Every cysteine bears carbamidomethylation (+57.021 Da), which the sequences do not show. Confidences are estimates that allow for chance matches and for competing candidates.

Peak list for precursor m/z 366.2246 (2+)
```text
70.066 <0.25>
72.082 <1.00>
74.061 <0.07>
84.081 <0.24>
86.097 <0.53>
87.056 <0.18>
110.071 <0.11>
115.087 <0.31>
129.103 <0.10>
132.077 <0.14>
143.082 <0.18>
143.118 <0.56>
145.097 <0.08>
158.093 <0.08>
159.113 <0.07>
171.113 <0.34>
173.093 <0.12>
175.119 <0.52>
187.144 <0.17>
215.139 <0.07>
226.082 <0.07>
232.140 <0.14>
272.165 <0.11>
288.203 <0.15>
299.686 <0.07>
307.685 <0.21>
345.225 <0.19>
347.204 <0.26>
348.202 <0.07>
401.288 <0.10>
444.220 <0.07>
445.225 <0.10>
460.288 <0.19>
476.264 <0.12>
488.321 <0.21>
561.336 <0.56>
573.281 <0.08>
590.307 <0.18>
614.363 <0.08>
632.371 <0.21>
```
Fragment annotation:
175.12: y1 +R
347.20: y3 +TA
460.29: y4 +L
561.34: y5 +T
632.37: y6 +A
171.11: b2 +VA
158.09: y1-NH3
614.36: y6-H2O
307.69: y6-H2O²⁺
143.12: a2
145.10: internal AT-CO
173.09: internal AT
187.14: internal TL-CO
215.14: internal TL
72.08: imm(V)
74.06: imm(T)
86.10: imm(L/I)
Match: VATLTAR (confidence 0.90) or VATITAR (confidence 0.10)
Mass alone cannot separate the I and L versions.
Modified residues: none
Calculated monoisotopic mass: 730.4337 Da
Mass error: +1.2 ppm

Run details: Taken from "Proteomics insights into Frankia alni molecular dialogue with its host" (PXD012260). The sample derives from Frankia alni ACN14a. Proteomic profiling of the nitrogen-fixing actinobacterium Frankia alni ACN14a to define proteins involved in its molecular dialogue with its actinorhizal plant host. Sample details: strain: ACN14a. Enzyme used for proteolysis: trypsin. The peptides were measured on Q Exactive.